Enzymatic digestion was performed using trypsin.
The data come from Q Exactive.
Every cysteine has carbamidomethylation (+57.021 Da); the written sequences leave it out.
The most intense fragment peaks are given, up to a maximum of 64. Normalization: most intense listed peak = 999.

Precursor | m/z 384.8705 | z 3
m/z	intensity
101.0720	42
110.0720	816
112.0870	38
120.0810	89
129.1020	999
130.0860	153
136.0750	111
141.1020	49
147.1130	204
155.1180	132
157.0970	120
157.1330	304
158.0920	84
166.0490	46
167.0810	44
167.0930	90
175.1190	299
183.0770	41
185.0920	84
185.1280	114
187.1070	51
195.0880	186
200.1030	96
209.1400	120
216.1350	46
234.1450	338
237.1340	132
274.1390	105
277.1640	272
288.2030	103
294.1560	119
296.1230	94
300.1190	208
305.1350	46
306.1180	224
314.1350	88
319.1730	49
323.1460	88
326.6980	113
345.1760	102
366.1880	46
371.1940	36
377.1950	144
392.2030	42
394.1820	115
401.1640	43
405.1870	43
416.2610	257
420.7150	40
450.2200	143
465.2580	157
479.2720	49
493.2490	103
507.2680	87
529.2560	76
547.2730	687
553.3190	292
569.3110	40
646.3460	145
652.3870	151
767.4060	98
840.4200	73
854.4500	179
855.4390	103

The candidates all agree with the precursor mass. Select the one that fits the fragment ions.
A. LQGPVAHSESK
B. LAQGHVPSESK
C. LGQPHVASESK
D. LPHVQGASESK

Answer: B
Ion matches (b and y): 4 for A, 11 for B, 4 for C and 3 for D.

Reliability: near certain, 99%
Peak assignments: y1 at 147.11 | y2 at 234.15 | y4 at 450.22 | y5 at 547.27 | y5++ at 274.14 | y6 at 646.35 | y7++ at 392.20 | y8 at 840.42 | y8++ at 420.72 | b2 at 185.13 | b5 at 507.27 | y1-H2O at 129.10 | y1-NH3 at 130.09 | y2-H2O at 216.14 | y3-H2O at 345.18 | a2 at 157.13 | a5 at 479.27 | internal-GHV at 294.16 | internal-PSE-H2O at 296.12 | internal-PSE at 314.14 | internal-QGH at 323.15 | internal-AQGH at 394.18 | internal-PSES at 401.16 | immonium Q at 101.07 | immonium H at 110.07